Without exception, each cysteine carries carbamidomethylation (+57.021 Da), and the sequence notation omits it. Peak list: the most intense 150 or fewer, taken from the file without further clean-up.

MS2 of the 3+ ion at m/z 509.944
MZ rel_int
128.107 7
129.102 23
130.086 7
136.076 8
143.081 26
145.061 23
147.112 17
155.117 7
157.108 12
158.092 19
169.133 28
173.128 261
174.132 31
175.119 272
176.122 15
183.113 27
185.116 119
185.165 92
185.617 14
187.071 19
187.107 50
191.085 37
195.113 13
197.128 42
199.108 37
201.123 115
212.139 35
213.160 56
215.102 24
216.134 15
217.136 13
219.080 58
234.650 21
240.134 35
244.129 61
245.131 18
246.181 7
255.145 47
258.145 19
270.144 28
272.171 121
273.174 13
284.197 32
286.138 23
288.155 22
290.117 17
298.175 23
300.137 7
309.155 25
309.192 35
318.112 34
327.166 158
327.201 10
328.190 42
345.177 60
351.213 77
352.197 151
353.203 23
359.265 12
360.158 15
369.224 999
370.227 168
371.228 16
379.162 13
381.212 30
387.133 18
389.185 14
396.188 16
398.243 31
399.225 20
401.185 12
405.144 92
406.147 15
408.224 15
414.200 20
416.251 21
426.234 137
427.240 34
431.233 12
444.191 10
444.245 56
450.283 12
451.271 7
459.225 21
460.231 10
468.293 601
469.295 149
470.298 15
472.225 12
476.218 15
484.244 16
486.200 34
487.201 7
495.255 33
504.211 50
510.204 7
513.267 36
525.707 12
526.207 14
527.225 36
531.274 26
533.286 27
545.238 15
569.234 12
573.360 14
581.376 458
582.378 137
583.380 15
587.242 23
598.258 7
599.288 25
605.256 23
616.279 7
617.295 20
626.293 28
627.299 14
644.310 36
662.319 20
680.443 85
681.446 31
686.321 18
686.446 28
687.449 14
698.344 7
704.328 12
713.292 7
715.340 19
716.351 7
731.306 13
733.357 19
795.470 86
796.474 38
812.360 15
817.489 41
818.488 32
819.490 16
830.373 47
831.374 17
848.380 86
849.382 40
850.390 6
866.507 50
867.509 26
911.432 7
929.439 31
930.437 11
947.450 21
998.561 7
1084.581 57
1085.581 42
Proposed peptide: SGVTVSMADVLVPPR, 99%
Modified residues: none | Elemental formula: C66H114N18O21S | Share of listed intensity explained: 84% | Bond coverage: 13 of 14 | Taxon: Mycobacterium tuberculosis | Stretches of unproven order: S1-G2
Annotation:
| m/z | ion |
|---|---|
| 145.061 | b2 |
| 157.108 | y1-H2O |
| 158.092 | y1-NH3 |
| 169.133 | internal-VP-CO |
| 173.128 | internal-VT-CO |
| 174.132 | internal-VT-CO isotope |
| 175.119 | y1 |
| 176.122 | y1 isotope |
| 183.113 | internal-VT-H2O |
| 185.116 | y3^2 |
| 185.165 | internal-VL-CO |
| 185.617 | y3^2 isotope |
| 187.071 | internal-AD |
| 187.107 | internal-VS |
| 191.085 | internal-SM-CO |
| 195.113 | internal-PP |
| 197.128 | internal-VP |
| 201.123 | internal-VT |
| 213.160 | internal-VL |
| 215.102 | internal-DV |
| 216.134 | a3 |
| 219.080 | internal-SM |
| 234.650 | y4^2 |
| 240.134 | internal-GVT-H2O |
| 244.129 | b3 |
| 245.131 | b3 isotope |
| 255.145 | y2-NH3 |
| 258.145 | internal-GVT |
| 270.144 | internal-TVS-H2O |
| 272.171 | y2 |
| 273.174 | y2 isotope |
| 286.138 | internal-ADV |
| 288.155 | internal-TVS |
| 290.117 | internal-SMA |
| 318.112 | internal-MAD |
| 327.166 | b4-H2O |
| 328.190 | internal-DVL |
| 345.177 | b4 |
| 351.213 | y3-H2O |
| 352.197 | y3-NH3 |
| 353.203 | y3-NH3 isotope |
| 369.224 | y3 |
| 370.227 | y3 isotope |
| 371.228 | y3 2nd isotope |
| 389.185 | internal-VSMA |
| 398.243 | y7^2 |
| 399.225 | internal-ADVL |
| 405.144 | internal-SMAD |
| 406.147 | internal-SMAD isotope |
| 416.251 | a5 |
| 426.234 | b5-H2O |
| 427.240 | b5-H2O isotope |
| 444.245 | b5 |
| 450.283 | y4-H2O |
| 468.293 | y4 |
| 469.295 | y4 isotope |
| 470.298 | y4 2nd isotope |
| 513.267 | b6-H2O |
| 531.274 | b6 |
| 581.376 | y5 |
| 582.378 | y5 isotope |
| 583.380 | y5 2nd isotope |
| 644.310 | b7-H2O |
| 662.319 | b7 |
| 680.443 | y6 |
| 681.446 | y6 isotope |
| 715.340 | b8-H2O |
| 716.351 | b8-H2O isotope |
| 733.357 | b8 |
| 795.470 | y7 |
| 796.474 | y7 isotope |
| 830.373 | b9-H2O |
| 831.374 | b9-H2O isotope |
| 848.380 | b9 |
| 849.382 | b9 isotope |
| 850.390 | b9 2nd isotope |
| 866.507 | y8 |
| 867.509 | y8 isotope |
| 929.439 | b10-H2O |
| 930.437 | b10-H2O isotope |
| 947.450 | b10 |
| 1084.581 | y10 |
| 1085.581 | y10 isotope |

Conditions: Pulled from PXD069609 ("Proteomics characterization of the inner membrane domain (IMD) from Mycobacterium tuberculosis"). The sample is from Mycobacterium tuberculosis TBR27. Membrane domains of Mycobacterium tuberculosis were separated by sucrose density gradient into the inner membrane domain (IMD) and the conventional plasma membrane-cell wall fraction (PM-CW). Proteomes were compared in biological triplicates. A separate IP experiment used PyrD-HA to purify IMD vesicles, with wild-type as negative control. Experimental condition: material: inner membrane domain fraction; medium: Middlebrook 7H9 with OADC. Proteins were cut into peptides with trypsin. Tandem mass spectra were obtained on Q Exactive.